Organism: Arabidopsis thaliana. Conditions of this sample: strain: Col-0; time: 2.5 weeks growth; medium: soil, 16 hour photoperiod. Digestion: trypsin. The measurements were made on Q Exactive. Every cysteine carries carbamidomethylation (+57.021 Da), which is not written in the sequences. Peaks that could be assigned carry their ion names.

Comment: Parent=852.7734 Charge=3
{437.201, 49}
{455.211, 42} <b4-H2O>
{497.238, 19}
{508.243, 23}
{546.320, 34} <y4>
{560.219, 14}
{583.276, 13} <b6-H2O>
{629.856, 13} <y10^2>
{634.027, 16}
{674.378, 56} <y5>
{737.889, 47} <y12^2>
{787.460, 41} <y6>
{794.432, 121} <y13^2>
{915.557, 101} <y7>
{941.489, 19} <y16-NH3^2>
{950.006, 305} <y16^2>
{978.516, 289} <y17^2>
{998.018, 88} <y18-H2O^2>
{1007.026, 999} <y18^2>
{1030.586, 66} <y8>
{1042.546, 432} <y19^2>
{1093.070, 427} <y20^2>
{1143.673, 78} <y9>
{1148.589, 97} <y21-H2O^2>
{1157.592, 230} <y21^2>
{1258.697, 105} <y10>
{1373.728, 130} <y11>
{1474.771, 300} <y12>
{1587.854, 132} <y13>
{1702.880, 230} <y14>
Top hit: ELETAGGPVDLTDDLDKLQGKWR, confident
Mods: none | Error: +4.5 ppm | Intensity explained: 97% | Bond coverage: 17 of 22 | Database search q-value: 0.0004 | Precursor neutral mass: 2555.298 Da